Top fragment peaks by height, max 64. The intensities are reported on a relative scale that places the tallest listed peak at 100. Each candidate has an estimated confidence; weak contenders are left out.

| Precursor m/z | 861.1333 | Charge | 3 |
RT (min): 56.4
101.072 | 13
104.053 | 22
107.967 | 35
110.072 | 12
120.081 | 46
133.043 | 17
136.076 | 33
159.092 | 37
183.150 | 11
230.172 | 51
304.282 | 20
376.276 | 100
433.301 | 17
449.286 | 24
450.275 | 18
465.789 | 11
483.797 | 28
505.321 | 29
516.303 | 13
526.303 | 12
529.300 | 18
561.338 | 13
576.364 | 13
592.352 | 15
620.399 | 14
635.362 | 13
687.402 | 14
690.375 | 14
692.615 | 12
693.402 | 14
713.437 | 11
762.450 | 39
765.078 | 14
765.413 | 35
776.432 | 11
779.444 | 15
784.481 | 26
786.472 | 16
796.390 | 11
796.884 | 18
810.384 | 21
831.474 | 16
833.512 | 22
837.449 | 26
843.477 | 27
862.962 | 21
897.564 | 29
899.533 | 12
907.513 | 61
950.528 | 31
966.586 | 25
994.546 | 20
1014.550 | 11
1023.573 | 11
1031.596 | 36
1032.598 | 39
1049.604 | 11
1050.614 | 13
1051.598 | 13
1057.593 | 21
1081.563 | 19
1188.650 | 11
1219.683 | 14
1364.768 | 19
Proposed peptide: [TMT6plex]-IAAVEALC[Carbamidomethyl]MLAQSSPSFAEK[TMT6plex]
Reliability: 99%
Modifications: a TMT 6/10/11-plex tag on the N-terminus, carbamidomethylation on C8 and a TMT 6/10/11-plex tag on K20 | Error: +3.2 ppm | Share of listed intensity explained: 35% | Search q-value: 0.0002 | Measured neutral mass: 2580.378 Da
Fragment ions:
101.072	imm Q
104.053	imm M
120.081	imm F
133.043	imm C(cam)
230.172	cleaved tag
376.276	y(1)
505.321	y(2)
576.364	y(3)
713.437	b(5)
784.481	b(6)
897.564	b(7)
907.513	y(6)
994.546	y(7)
1057.593	b(8)
1081.563	y(8)
1188.650	b(9)

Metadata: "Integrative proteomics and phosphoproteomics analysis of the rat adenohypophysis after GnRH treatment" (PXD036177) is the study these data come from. The sample analysed here came from Rattus norvegicus. The sample: material: adenohypophysis; multiplexed conditions: negative control and GnRH (gonadorelin) treated. The proteins were cleaved with trypsin. Fragmentation was carried out by HCD, with Q Exactive HF as the instrument.